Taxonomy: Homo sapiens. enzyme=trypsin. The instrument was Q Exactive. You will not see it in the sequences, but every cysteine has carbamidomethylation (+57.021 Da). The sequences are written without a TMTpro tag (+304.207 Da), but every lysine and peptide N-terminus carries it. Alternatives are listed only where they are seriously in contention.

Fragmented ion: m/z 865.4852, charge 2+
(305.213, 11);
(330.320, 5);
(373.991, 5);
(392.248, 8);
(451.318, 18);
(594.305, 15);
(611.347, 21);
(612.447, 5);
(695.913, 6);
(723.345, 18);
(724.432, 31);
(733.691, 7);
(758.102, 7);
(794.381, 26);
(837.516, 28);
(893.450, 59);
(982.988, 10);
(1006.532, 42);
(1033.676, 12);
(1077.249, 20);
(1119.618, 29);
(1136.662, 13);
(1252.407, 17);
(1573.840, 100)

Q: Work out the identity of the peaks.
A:
451.318  y1 +K
611.347  y2 +C
724.432  y3 +L
837.516  y4 +I
1136.662  y7 +EAV
392.248  b1 +S
594.305  b3 +SD
723.345  b4 +E
794.381  b5 +A
893.450  b6 +V
1006.532  b7 +I
1119.618  b8 +L
305.213  cleaved tag

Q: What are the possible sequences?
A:
1. SSDEAVILCK | confident, 99%

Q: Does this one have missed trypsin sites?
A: Zero.

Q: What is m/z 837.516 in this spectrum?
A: The signal at m/z 837.516 is annotated y4: the last 4 residues (ILCK), charge 1+.

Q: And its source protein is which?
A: 26S proteasome non-ATPase regulatory subunit 13 (PSMD13, Q9UNM6), residues 106 to 115.